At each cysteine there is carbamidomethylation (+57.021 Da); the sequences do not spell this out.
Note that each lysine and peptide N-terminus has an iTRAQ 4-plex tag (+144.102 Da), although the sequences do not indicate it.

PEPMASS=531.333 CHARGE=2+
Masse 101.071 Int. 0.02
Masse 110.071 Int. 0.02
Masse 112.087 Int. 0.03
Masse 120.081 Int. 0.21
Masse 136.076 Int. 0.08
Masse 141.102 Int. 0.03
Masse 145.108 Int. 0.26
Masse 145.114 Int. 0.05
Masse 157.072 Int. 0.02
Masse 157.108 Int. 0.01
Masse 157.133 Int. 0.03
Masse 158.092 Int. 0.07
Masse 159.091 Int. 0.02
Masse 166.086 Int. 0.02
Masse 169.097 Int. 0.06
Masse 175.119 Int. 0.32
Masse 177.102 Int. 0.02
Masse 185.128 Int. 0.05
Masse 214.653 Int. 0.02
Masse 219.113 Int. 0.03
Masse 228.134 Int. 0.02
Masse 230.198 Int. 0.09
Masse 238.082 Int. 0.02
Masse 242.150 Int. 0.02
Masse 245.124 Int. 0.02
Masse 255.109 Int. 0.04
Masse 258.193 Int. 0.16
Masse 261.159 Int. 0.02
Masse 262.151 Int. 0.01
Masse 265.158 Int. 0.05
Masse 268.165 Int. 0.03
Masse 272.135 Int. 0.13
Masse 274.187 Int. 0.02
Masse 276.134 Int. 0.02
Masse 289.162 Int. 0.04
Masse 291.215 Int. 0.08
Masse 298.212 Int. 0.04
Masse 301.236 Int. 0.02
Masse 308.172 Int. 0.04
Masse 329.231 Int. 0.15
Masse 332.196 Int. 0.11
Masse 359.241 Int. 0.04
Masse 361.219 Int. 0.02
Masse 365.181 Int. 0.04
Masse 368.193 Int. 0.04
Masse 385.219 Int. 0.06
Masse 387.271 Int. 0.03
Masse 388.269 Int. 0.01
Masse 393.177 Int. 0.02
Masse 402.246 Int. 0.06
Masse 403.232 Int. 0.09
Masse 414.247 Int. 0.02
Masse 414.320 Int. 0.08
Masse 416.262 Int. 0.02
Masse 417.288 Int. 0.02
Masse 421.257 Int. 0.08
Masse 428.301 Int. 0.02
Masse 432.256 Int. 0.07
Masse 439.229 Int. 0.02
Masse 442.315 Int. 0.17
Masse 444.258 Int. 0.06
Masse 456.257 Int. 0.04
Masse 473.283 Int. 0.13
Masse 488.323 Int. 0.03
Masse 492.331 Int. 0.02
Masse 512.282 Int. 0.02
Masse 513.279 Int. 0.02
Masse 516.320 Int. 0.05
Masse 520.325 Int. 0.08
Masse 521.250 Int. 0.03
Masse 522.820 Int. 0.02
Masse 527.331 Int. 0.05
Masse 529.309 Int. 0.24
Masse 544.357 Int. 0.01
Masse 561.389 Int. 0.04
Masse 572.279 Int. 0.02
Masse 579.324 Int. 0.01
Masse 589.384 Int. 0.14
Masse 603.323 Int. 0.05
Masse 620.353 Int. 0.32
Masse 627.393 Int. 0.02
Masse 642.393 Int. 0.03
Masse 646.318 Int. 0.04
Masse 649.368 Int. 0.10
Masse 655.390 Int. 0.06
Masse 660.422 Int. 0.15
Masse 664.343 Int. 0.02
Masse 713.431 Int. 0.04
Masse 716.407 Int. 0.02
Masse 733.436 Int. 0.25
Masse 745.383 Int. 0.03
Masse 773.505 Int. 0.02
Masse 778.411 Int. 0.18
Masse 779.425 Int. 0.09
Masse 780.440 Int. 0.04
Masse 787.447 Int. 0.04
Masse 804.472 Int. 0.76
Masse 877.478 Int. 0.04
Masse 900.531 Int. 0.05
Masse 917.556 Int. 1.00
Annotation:
175.12: y1 +R
289.16: y2 +N
402.25: y3 +L
473.28: y4 +A
620.35: y5 +F
733.44: y6 +L
804.47: y7 +A
258.19: b1 +L
329.23: b2 +A
442.32: b3 +L
589.38: b4 +F
660.42: b5 +A
773.51: b6 +L
157.11: y1-H2O
158.09: y1-NH3
272.14: y2-NH3
385.22: y3-NH3
456.26: y4-NH3
603.32: y5-NH3
716.41: y6-NH3
787.45: y7-NH3
230.20: a1
301.24: a2
414.32: a3
561.39: a4
522.82: p-NH3^2
157.13: int AL-CO
185.13: int AL
219.11: int FA
228.13: int LN
261.16: int LF
332.20: int ALF
403.23: int ALFA
112.09: immonium R-NH3
120.08: immonium F
145.11: whole tag
Interpretation: LALFALNR
Certainty: confident, 99%
Formula: C47[13C]3H84N13[15N]O11 | Theoretical neutral mass: 1060.6515 Da | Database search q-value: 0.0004 | From protein: Xaa-Pro dipeptidase (Pepd, Q11136) | Protein's organism: Mus musculus | Order not shown by the fragments: none

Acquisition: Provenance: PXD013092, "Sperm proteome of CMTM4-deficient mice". The sample material stems from Mus musculus. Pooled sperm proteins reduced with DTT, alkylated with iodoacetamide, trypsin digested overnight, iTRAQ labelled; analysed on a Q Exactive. Recorded for this sample: material: sperm; itraq mix: Cmtm4 knockout and wild type. The enzyme used for digestion was trypsin. The spectra were recorded on Q Exactive.